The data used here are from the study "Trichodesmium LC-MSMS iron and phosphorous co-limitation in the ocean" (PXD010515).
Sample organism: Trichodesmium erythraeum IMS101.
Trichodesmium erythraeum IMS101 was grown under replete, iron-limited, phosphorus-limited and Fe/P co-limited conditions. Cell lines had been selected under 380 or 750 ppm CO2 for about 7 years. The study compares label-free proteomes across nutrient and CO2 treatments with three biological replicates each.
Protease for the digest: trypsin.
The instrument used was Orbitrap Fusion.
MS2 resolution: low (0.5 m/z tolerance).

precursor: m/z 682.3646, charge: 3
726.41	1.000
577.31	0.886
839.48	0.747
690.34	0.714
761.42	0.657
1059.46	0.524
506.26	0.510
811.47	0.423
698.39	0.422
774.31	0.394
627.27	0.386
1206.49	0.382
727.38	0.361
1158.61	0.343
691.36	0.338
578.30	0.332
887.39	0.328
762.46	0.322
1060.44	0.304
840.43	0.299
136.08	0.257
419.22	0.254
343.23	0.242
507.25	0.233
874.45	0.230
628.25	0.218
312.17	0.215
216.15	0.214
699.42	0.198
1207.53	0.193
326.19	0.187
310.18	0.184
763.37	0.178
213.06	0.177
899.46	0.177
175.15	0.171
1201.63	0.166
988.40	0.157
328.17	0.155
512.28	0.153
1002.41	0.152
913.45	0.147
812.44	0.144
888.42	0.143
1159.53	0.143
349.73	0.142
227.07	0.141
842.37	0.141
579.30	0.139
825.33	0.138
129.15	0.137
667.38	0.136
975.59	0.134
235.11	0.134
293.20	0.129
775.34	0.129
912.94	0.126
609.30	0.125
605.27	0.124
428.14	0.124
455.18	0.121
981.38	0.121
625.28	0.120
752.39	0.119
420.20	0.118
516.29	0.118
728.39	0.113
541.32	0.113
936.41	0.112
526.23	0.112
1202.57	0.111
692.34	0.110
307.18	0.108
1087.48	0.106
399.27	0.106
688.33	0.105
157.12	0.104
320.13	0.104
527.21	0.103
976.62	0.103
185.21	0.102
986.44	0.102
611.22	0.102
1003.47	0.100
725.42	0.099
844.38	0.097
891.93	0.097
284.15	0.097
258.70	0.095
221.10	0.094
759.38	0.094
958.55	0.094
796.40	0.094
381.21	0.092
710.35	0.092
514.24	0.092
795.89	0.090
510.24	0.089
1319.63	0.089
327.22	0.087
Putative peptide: YVRPPIIFGDIYRPHAM (very strong)
Modifications: none; Mass error: +0.1 ppm; Matched intensity: 40%; Bonds covered: 14 of 16; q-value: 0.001; From protein: 5-methyltetrahydropteroyltriglutamate--homocysteine methyltransferase (metE, Q117R7); Protein positions: 507-523; Taxon: Trichodesmium erythraeum; Termini: one end was not made by the enzyme
Peak assignments:
b6: 726.41
b7: 839.48
y9: 1059.46
a7: 811.47
a6: 698.39
y6: 774.31
y10: 1206.49
b6 isotope: 727.38
b10: 1158.61
y7: 887.39
y9 isotope: 1060.44
b7 isotope: 840.43
imm Y: 136.08
b3: 419.22
y10 isotope: 1207.53
y8: 1002.41
b15(2+): 913.45
y7 isotope: 888.42
b10 isotope: 1159.53
a2: 235.11
y6 isotope: 775.34
y4: 455.18
b4: 516.29
b5(2+): 307.18
y5: 611.22
y8 isotope: 1003.47
b14(2+): 844.38
y15(2+): 891.93
b4(2+): 258.70
y2: 221.10
b13(2+): 796.40
y11: 1319.63